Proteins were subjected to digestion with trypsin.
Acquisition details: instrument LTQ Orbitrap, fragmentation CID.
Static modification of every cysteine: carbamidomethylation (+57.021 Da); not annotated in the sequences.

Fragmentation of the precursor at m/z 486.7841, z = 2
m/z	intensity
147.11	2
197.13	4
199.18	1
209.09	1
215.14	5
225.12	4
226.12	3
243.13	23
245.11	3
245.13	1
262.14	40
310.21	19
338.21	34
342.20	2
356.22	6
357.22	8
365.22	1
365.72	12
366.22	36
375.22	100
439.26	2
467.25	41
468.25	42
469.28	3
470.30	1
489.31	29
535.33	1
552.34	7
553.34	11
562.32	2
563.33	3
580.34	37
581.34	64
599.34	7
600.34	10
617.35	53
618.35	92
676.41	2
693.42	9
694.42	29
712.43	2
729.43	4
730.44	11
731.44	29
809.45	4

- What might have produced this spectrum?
  ELIEILDK - high, 99%

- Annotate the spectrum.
  y(1): 147.11
a(2): 215.14
b(2)-H2O: 225.12
b(2): 243.13
y(2)-NH3: 245.11
y(2): 262.14
b(3)-H2O: 338.21
internal ILD: 342.20
b(3): 356.22
y(6)²⁺: 365.72
y(3): 375.22
b(4)-H2O: 467.25
y(4)-H2O: 470.30
b(5)-H2O: 580.34
y(5)-H2O: 599.34
y(5): 617.35
b(6)-H2O: 693.42
y(6): 730.44

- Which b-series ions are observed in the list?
  b2 and b3.

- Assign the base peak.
  m/z 375.22: y(3), the last 3 residues (LDK), charge 1+.

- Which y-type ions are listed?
  y1, y2, y3, y5 and y6.

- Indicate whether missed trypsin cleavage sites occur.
  No site was missed.